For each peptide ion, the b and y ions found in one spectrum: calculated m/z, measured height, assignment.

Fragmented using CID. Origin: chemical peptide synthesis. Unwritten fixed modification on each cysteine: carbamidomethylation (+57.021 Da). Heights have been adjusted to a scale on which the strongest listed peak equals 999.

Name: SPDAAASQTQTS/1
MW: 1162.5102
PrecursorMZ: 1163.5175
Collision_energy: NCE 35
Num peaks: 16
335.156 20 y3
436.204 30 y4
442.193 60 b5
513.230 230 b6
564.262 160 y5
600.262 100 b7
651.294 170 y6
722.332 150 y7
728.321 559 b8
793.369 260 y8
829.369 460 b9
864.406 80 y9
957.427 819 b10
979.433 60 y10
1058.475 999 b11
1076.485 50 y11

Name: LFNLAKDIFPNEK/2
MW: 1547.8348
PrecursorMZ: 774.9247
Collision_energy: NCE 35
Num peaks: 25
276.155 50 y2
374.205 20 y6^2
390.198 90 y3
431.719 10 y7^2
458.269 10 b8^2
487.251 559 y4
488.287 90 b4
495.766 30 y8^2
531.285 30 y9^2
559.324 10 b5
580.329 20 b10^2
634.320 200 y5
637.351 20 b11^2
687.419 70 b6
701.872 100 b12^2
718.383 110 y12^2
747.404 420 y6
802.446 340 b7
862.430 170 y7
915.530 270 b8
1062.598 999 b9
1159.651 30 b10
1273.694 70 b11
1288.690 20 y11
1402.737 100 b12

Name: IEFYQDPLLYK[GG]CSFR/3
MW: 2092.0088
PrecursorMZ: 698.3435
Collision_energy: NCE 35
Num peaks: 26
243.134 170 b2
322.187 10 y2
390.202 60 b3
406.198 20 y5^2
409.219 10 y3
487.729 80 y6^2
544.271 50 y7^2
553.266 30 b4
569.250 60 y4
649.340 140 y9^2
681.324 40 b5
706.853 30 y10^2
762.890 70 b11^2
770.882 160 y11^2
796.351 40 b6
811.388 40 y5
842.906 20 b12^2
852.414 200 y12^2
893.404 10 b7
925.948 999 y13^2
974.451 60 y6
990.470 140 y14^2
1006.488 30 b8
1087.535 20 y7
1119.572 30 b9
1297.672 20 y9

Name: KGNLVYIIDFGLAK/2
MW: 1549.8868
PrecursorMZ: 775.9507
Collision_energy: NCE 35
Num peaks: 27
300.167 70 b3
331.234 20 y3
388.255 60 y4
413.251 320 b4
512.319 639 b5
535.324 350 y5
569.829 20 y10^2
610.837 20 b11^2
650.351 220 y6
667.379 20 b12^2
675.382 300 b6
683.392 20 y12^2
702.898 20 b13^2
711.903 40 y13^2
763.435 340 y7
788.466 170 b7
876.519 360 y8
901.551 180 b8
1016.578 210 b9
1039.582 999 y9
1138.651 410 y10
1163.646 50 b10
1220.667 40 b11
1251.735 140 y11
1333.751 50 b12
1404.789 50 b13
1422.799 10 y13

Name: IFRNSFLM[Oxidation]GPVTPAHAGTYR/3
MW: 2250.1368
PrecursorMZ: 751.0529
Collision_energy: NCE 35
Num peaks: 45
284.148 21 y5^2
309.672 42 b5^2
352.677 106 y6^2
383.206 21 b6^2
388.196 42 y7^2
417.261 42 b3
436.722 255 y8^2
439.230 21 y3
439.748 42 b7^2
487.246 213 y9^2
496.251 149 y4
531.304 64 b4
541.776 42 b9^2
567.289 213 y5
585.307 170 y11^2
590.303 85 b10^2
613.817 149 y12^2
618.336 85 b5
639.837 85 b11^2
687.335 361 y13^2
690.361 276 b12^2
704.347 255 y6
738.887 383 b13^2
765.404 128 b6
774.406 42 b14^2
775.385 234 y7
817.411 64 y15^2
842.935 85 b15^2
860.927 64 y16^2
872.437 999 y8
878.488 340 b7
906.964 42 b17^2
917.949 64 y17^2
957.488 64 b18^2
973.485 319 y9
995.999 128 y18^2
1025.524 276 b8
1039.020 64 b19^2
1069.534 42 y19^2
1072.553 85 y10
1082.545 191 b9
1169.606 64 y11
1226.628 85 y12
1278.666 85 b11
1379.714 85 b12

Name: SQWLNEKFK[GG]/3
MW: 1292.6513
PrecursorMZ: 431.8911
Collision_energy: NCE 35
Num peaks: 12
216.098 200 b2
261.156 30 y1
390.206 60 y5^2
402.177 40 b3
408.224 50 y2
446.748 60 y6^2
515.261 20 b4
517.259 10 b8^2
536.319 30 y3
539.788 999 y7^2
665.362 30 y4
779.405 70 y5

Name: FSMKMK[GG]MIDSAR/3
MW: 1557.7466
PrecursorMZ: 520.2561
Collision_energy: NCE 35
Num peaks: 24
175.119 20 y1
235.108 110 b2
246.156 20 y2
333.188 110 y3
346.673 40 y6^2
366.148 20 b3
434.214 160 b6^2
448.215 410 y4
467.742 90 y7^2
494.243 80 b4
499.735 320 b7^2
533.263 50 y8^2
556.277 200 b8^2
561.299 300 y5
597.310 190 y9^2
613.790 110 b9^2
625.284 40 b5
657.306 50 b10^2
662.830 999 y10^2
692.340 220 y6
692.825 110 b11^2
706.346 549 y11^2
867.422 20 b6
998.462 10 b7

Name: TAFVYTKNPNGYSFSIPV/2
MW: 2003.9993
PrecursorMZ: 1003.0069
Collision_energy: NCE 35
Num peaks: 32
415.255 16 y4
419.229 63 b4
582.292 79 b5
649.356 48 y6
661.841 32 y12^2
678.833 32 b12^2
683.340 79 b6
722.349 32 b13^2
793.896 48 y14^2
795.883 95 b14^2
811.435 127 b7
812.419 63 y7
839.399 143 b15^2
869.440 190 y8
895.941 634 b16^2
916.965 32 y16^2
925.478 270 b8
944.467 63 b17^2
952.483 32 y17^2
983.483 48 y9
1080.536 159 y10
1136.573 63 b10
1193.595 48 b11
1194.579 127 y11
1322.674 63 y12
1356.658 270 b12
1423.722 79 y13
1443.690 63 b13
1586.785 48 y14
1590.759 79 b14
1677.791 48 b15
1790.875 999 b16

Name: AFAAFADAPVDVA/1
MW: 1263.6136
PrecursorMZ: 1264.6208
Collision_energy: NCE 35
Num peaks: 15
500.271 110 y5
508.255 30 b5
571.309 60 y6
579.293 80 b6
686.336 20 y7
694.320 90 b7
757.373 30 y8
765.357 470 b8
862.409 40 b9
904.441 30 y9
961.478 190 b10
975.478 40 y10
1076.505 180 b11
1175.573 999 b12
1193.584 90 y12

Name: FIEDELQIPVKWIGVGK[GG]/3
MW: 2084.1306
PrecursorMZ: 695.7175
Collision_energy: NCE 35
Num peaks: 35
261.160 739 b2
294.179 20 y5^2
318.177 629 y2
387.219 10 y6^2
390.202 190 b3
417.246 100 y3
451.266 60 y7^2
474.267 410 y4
500.801 40 y8^2
505.229 140 b4
549.327 999 y9^2
587.351 180 y5
605.869 579 y10^2
634.272 160 b5
656.861 30 b11^2
669.898 290 y11^2
726.440 629 y12^2
747.356 110 b6
749.901 70 b12^2
773.430 120 y6
790.962 579 y13^2
806.443 270 b13^2
834.953 70 b14^2
848.475 739 y14^2
875.415 240 b7
884.488 280 b15^2
901.525 170 y7
969.538 360 y16^2
988.499 300 b8
1000.594 60 y8
1097.647 819 y9
1184.620 30 b10
1210.731 80 y10
1312.715 10 b11
1338.789 10 y11

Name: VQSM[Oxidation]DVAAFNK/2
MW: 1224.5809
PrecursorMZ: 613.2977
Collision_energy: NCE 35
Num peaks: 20
228.134 220 b2
261.156 100 y2
315.166 30 b3
408.224 180 y3
456.218 10 y8^2
462.202 20 b4
479.261 180 y4
499.734 80 y9^2
550.298 210 y5
563.763 130 y10^2
577.229 60 b5
649.367 70 y6
676.297 70 b6
747.334 60 b7
764.394 70 y7
818.371 80 b8
911.429 90 y8
965.440 90 b9
998.461 999 y9
1079.483 30 b10

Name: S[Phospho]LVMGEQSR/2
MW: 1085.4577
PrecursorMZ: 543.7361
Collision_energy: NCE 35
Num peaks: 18
175.119 20 y1
260.130 50 y4^2
262.151 50 y2
281.090 50 b2
288.640 10 y5^2
354.161 10 y6^2
380.158 799 b3
390.210 90 y3
403.695 40 y7^2
511.199 260 b4
519.252 100 y4
568.220 20 b5
576.274 480 y5
697.263 40 b6
707.314 999 y6
806.383 120 y7
825.321 20 b7
912.353 20 b8

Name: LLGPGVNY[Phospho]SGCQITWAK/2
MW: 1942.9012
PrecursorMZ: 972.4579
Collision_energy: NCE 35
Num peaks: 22
404.229 30 y3
505.277 80 y4
537.340 40 b6
618.361 30 y5
651.382 20 b7
746.420 20 y6
782.337 10 y13^2
830.863 410 y14^2
859.374 999 y15^2
894.412 30 b8
906.450 20 y7
915.916 60 y16^2
963.472 110 y8
1050.504 110 y9
1293.533 80 y10
1326.555 20 b12
1407.576 220 y11
1439.639 60 b13
1506.645 20 y12
1540.687 20 b14
1563.666 10 y13
1726.766 20 b15

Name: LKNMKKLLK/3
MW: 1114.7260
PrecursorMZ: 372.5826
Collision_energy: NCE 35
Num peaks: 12
130.602 158 y2^2
147.113 158 y1
242.186 158 b2
260.197 53 y2
308.186 53 b5^2
315.239 53 y5^2
356.229 105 b3
428.775 579 b7^2
437.781 579 y7^2
485.318 841 b8^2
501.828 999 y8^2
615.365 105 b5